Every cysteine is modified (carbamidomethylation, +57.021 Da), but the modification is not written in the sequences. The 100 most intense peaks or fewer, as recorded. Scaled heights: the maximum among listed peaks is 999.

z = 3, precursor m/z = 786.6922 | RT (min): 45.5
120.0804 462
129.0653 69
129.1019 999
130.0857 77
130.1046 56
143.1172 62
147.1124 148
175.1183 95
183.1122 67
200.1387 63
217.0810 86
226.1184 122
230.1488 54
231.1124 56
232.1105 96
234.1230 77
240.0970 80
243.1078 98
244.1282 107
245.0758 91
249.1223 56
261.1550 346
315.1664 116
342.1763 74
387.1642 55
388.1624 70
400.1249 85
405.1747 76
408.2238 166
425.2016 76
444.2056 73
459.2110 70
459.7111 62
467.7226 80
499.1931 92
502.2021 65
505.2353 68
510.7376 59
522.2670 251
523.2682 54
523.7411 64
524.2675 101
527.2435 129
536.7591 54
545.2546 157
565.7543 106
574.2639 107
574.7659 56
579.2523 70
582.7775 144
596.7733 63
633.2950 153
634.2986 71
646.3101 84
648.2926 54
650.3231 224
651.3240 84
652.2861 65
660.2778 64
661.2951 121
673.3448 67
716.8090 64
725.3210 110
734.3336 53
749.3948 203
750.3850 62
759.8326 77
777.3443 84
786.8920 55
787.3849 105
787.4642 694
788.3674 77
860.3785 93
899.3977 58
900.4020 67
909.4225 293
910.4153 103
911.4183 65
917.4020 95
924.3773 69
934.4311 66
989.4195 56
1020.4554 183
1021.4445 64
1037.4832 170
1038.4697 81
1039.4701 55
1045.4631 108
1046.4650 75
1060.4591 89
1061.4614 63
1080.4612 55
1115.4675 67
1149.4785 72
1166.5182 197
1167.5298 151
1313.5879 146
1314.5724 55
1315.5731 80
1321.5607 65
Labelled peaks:
Imm-F	120.0804
y1-H2O	129.1019
y1-NH3	130.0857
y1-H2O iso1	130.1046
y1	147.1124
b2-NH3	183.1122
b2	200.1387
internal-DE-CO	217.0810
internal-TK	230.1488
internal-QN	243.1078
y2-NH3	244.1282
internal-DE	245.0758
y2	261.1550
b3	315.1664
internal-VQN	342.1763
internal-EQF-H2O	387.1642
internal-QCV	388.1624
internal-EQF	405.1747
y3	408.2238
b4	444.2056
b8++	459.2110
b8++ iso1	459.7111
internal-CVQN	502.2021
y4-NH3	505.2353
y8-NH3++	510.7376
y4	522.2670
y4 iso1	523.2682
b5-H2O	527.2435
b5	545.2546
b10++	596.7733
y5-NH3	633.2950
y5-NH3 iso1	634.2986
y10-H2O++	648.2926
y5	650.3231
y5 iso1	651.3240
b11-H2O++	652.2861
b11++	661.2951
b6	673.3448
b12-NH3++	716.8090
b12++	725.3210
y6	749.3948
y12-NH3++	777.3443
b7	788.3674
b8-H2O	899.3977
b8-NH3	900.4020
y7	909.4225
b8	917.4020
y8-NH3	1020.4554
y8	1037.4832
b9	1045.4631
b9 iso1	1046.4650
y18++	1115.4675
y9-NH3	1149.4785
y9	1166.5182
y9 iso1	1167.5298
y10	1313.5879
b11	1321.5607
Shortlist:
1. KADETKDEQFEQCVQNFNK: confident, 99%
Elemental formula: C99H152N28O37S | Bond coverage: 18 of 18 | Observed mass: 2357.055 Da | Residues whose order the peaks leave open: none

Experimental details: Sample from Homo sapiens. The sample: clinical group: histologically normal; time: adult; material: spinal cord; extract: basic reversed-phase peptide fractionation; method: basic reversed-phase fractionation, LTQ Orbitrap Elite; fraction: 21. Dissociation method: HCD.